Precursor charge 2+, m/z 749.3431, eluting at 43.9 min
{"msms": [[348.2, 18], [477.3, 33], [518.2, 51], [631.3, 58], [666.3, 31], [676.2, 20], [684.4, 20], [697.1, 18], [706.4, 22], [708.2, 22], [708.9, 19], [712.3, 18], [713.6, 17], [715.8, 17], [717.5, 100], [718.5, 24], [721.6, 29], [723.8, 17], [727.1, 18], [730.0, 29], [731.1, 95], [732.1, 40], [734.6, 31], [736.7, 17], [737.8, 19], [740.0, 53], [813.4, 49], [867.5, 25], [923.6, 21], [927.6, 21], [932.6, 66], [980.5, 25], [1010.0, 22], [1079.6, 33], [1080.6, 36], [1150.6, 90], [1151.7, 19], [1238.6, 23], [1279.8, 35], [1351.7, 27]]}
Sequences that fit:
1) M(+15.99)AEAM(+15.99)DSVIEEIK: 99%
Formula: C61H104N14O25S2; Theoretical neutral mass: 1496.6738 Da; Precursor mass error: -1.5 ppm; Intensity explained: 42%; Bonds covered: 9 of 12; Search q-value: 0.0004; Protein match: Probable phosphoketolase (SAMN02745229_01966, A0A1M5Z387); Stretches of unproven order: D6-V8
Peak assignments:
- b3, 348.2
- y4, 518.2
- y5, 631.3
- y12²⁺, 676.2
- y6-NH3, 713.6
- prec-H2O²⁺, 740.0
- b8, 867.5
- y8, 932.6
- b9, 980.5
- y9, 1079.6
- y10, 1150.6
- y10 iso1, 1151.7
- b11, 1238.6
- y11, 1279.8
- b12, 1351.7

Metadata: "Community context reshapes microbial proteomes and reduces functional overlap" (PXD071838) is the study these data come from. Proteins were digested with trypsin. Method used for fragmentation: CID. Fragments were measured at unit resolution, so match them within 0.5 m/z.